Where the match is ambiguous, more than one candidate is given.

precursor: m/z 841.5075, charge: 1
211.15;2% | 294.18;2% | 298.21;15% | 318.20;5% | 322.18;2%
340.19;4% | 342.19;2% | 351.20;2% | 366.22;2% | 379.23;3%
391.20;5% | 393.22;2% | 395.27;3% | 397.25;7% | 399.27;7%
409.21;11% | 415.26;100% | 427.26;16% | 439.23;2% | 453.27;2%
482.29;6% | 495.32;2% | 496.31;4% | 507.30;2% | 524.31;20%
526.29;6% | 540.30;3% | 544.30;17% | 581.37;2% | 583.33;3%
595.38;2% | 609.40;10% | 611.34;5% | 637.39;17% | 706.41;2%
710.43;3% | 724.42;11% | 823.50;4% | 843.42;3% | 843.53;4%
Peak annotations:
211.15: internal PL
298.21: b3
318.20: y3
322.18: internal IEP-H2O
340.19: internal IEP
397.25: y4-H2O
399.27: a4
415.26: y4
427.26: b4
453.27: internal LIEP
496.31: a5
524.31: b5
526.29: y5-H2O
544.30: y5
609.40: a6
637.39: b6
706.41: b7-H2O
724.42: b7
823.50: parent-H2O
Interpretation: ALIEPLSV (very likely, 90%) / ALLPELSV (long shot, 5%)
Elemental formula: C39H68N8O12
Theoretical neutral mass: 840.4957 Da
Precursor error: +5.4 ppm
Intensity explained: 78%
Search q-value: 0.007
From protein: Sorbitol dehydrogenase (SORD, Q00796)
Organism: Homo sapiens
Measured neutral mass: 840.500 Da

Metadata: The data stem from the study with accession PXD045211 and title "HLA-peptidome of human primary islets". Sample species: Homo sapiens. Note that the peptides were measured with no protease digestion. The instrument used was timsTOF SCP.